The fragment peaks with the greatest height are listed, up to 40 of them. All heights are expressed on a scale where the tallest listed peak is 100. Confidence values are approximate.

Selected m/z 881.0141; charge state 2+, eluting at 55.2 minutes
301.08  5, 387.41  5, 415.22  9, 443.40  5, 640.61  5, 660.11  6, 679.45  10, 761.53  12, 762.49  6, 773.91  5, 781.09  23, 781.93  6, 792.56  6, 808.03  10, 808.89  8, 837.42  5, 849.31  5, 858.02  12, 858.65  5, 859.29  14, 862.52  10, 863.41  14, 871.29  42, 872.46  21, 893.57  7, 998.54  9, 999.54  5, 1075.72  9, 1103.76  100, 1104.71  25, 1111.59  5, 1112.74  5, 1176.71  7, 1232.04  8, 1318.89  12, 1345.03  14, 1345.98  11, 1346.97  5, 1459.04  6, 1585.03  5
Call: TVLESKPITITGINFK (confident)
Elemental formula: C81H137N19O24; Mass error: +3.0 ppm; Bonds covered: 7 of 15
Fragment matches: 415.22 (a4), 443.40 (b4), 640.61 (b6-H2O), 660.11 (y12^2), 679.45 (y6), 781.09 (y14^2), 792.56 (y7), 808.03 (b15^2), 893.57 (y8), 1103.76 (y10), 1104.71 (y10 iso1), 1318.89 (y12)

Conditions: The biological source of the sample is Acidithiobacillus caldus. Sample details: strain: DSM 8584; genome: GCF_000175575.2; setting: axenic continuous culture, 38 °C; medium: Mackintosh basal salt medium with 5 mM potassium tetrathionate, pH 2.0. Proteolysis: trypsin. Fragmentation was carried out by CID, with LTQ Orbitrap Elite as the instrument. The fragment scans are low resolution (about ±0.5 m/z).